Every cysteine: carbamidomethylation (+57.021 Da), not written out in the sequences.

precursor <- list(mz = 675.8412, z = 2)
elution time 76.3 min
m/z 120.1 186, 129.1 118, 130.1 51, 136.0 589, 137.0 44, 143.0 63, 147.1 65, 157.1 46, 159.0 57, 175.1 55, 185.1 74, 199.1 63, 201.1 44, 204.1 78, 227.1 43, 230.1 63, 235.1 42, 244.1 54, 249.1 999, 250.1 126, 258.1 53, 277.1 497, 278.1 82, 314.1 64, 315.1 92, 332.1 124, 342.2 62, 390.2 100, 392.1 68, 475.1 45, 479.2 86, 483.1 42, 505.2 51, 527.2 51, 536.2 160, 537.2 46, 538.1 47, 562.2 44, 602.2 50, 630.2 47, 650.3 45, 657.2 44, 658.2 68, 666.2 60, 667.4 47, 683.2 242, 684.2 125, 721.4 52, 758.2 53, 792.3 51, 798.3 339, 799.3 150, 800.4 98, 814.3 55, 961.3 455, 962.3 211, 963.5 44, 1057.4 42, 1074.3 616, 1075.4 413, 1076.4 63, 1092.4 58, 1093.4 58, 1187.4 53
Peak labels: y1 +K = 147.1, y2 +G = 204.1, y3 +Q = 332.1, y4 +F = 479.2, y5 +G = 536.2, y6 +F = 683.2, y6++ = 342.2, y7 +D = 798.3, y8 +Y = 961.3, y9 +L = 1074.3, b2 +YI = 277.1, b3 +L = 390.2, y1-H2O = 129.1, y3-H2O = 314.1, y3-NH3 = 315.1, y6-NH3 = 666.2, y9-NH3 = 1057.4, b5-H2O = 650.3, b10-NH3 = 1187.4, a2 = 249.1, imm. F = 120.1, y5 M+1 = 537.2, y6 M+1 = 684.2, y7 M+1 = 799.3, y8 M+1 = 962.3, y9 M+1 = 1075.4
Proposed peptide: YILYDFGFQGK (prob. 99%)
Elemental formula: C67H91N13O17 | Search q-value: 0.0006 | From protein: ADF-H domain-containing protein (A0A913YCE6) | Location: 76-86 | Protein's organism: Exaiptasia diaphana | Observed mass: 1349.668 Da | Residues the ladder does not order: Y1-I2

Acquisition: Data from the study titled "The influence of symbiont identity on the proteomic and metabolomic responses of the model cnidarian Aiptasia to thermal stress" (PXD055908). The specimen is from Exaiptasia diaphana. The sample: material: host tissue fraction (symbionts removed). The digest was prepared with trypsin. Acquisition details: instrument Orbitrap Fusion Lumos, fragmentation HCD. Fragment m/z values are accurate only to about 0.5.